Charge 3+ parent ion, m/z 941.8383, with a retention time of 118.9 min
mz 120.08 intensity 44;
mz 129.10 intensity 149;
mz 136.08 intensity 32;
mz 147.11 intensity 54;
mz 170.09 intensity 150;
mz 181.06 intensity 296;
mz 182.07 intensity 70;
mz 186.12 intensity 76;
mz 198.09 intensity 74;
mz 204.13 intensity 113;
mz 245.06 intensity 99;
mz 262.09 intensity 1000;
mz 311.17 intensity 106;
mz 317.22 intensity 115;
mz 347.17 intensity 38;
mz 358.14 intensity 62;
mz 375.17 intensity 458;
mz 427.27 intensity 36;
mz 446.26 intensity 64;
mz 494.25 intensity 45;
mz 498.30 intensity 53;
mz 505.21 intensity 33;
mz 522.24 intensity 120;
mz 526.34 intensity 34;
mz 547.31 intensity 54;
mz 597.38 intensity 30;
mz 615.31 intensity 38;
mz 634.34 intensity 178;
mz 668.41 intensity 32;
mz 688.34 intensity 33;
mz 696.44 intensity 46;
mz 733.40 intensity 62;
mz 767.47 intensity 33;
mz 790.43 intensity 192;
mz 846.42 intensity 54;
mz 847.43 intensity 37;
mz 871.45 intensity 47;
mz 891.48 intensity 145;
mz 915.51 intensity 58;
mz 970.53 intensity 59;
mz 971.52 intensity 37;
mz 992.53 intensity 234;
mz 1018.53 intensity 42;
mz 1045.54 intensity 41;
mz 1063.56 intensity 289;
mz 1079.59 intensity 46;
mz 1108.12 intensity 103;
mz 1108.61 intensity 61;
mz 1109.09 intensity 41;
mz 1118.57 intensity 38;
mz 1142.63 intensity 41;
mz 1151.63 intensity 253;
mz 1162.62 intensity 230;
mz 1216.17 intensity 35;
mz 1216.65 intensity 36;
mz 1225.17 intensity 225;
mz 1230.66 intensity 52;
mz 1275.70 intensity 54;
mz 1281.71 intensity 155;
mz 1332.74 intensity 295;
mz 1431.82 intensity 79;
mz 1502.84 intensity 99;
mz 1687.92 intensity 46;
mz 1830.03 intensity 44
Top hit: NM(+15.99)LFSGTNIAAGKAVGIVATTGVSTEIGK - confident, 99%
Modified residues: oxidation on M2
Elemental formula: C122H207N33O41S
Intensity explained: 80%
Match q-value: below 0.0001
Taxon: Mus musculus
Residues the ladder does not order: N1-M2, T7-I9, A10-K13
Labelled peaks: [(147.11, "y1"), (204.13, "y2"), (317.22, "y3"), (446.26, "y4"), (547.31, "y5"), (634.34, "y6"), (733.40, "y7"), (790.43, "y8"), (891.48, "y9"), (992.53, "y10"), (1063.56, "y11"), (1162.62, "y12"), (1275.70, "y13"), (1332.74, "y14"), (1431.82, "y15"), (1502.84, "y16"), (1830.03, "y20"), (915.51, "y20^2"), (1079.59, "y23^2"), (1108.12, "y24^2"), (1151.63, "y25^2"), (1225.17, "y26^2"), (1281.71, "y27^2"), (262.09, "b2"), (375.17, "b3"), (522.24, "b4"), (129.10, "y1-18"), (186.12, "y2-18"), (1045.54, "y11-18"), (1142.63, "y25-18^2"), (1216.17, "y26-18^2"), (1216.65, "y26-17^2"), (198.09, "b2-64"), (245.06, "b2-17"), (311.17, "b3-64"), (358.14, "b3-17"), (505.21, "b4-17"), (688.34, "b14-17^2"), (347.17, "a3"), (120.08, "immonium F")]

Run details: Derived from Mus musculus. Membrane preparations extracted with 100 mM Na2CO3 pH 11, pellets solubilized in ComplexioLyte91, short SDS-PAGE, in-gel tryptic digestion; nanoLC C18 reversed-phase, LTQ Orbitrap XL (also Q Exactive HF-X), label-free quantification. Conditions of this sample: genotype: wild type; material: skeletal muscle; extract: integral membrane fraction (carbonate-extracted); time: adult. enzyme=trypsin.